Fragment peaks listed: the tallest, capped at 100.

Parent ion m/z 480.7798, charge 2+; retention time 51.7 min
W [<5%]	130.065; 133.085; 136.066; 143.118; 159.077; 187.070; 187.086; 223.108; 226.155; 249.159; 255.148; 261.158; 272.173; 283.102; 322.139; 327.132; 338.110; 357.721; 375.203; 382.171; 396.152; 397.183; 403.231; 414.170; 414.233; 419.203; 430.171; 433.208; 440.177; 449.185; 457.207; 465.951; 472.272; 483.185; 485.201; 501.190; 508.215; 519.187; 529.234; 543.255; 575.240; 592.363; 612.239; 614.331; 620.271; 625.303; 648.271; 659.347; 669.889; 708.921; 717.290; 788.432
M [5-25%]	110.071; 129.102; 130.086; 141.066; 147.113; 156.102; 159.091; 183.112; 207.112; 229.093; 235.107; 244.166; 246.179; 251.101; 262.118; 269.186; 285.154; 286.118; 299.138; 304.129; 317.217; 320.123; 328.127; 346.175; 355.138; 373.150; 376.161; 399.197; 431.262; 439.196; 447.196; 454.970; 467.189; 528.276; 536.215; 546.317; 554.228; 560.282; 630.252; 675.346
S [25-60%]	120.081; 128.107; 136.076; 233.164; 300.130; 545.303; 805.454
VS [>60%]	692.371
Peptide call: [+42.0106]-ILFNNAVK (99%)
Modifications: acetylation on the N-terminus
Formula: C45H73N11O12
Share of listed intensity explained: 63%
Backbone bonds with an ion: 7 of 7
Protein match: Asparagine synthetase [glutamine-hydrolyzing] (ASNS, P08243)
Organism: Homo sapiens
Measured neutral mass: 959.545 Da
Stretches of unproven order: none
Annotation:
| m/z | ion |
|---|---|
| 120.081 | imm. F |
| 128.107 | a(1) |
| 129.102 | y(1)-H2O |
| 130.086 | y(1)-NH3 |
| 147.113 | y(1) |
| 156.102 | b(1) |
| 229.093 | int NN |
| 233.164 | int LF-CO |
| 246.179 | y(2) |
| 261.158 | int LF |
| 262.118 | int FN |
| 269.186 | b(2) |
| 285.154 | int NAV |
| 300.130 | int NNA |
| 317.217 | y(3) |
| 375.203 | int LFN |
| 376.161 | int FNN |
| 399.197 | int NNAV |
| 403.231 | y(7)++ |
| 414.233 | y(4)-NH3 |
| 431.262 | y(4) |
| 447.196 | int FNNA |
| 472.272 | precursor-NH3++ |
| 528.276 | y(5)-NH3 |
| 545.303 | y(5) |
| 675.346 | y(6)-NH3 |
| 692.371 | y(6) |
| 788.432 | y(7)-NH3 |
| 805.454 | y(7) |

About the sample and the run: The sample material stems from Homo sapiens. The enzyme used for digestion was trypsin. Fragmentation: HCD.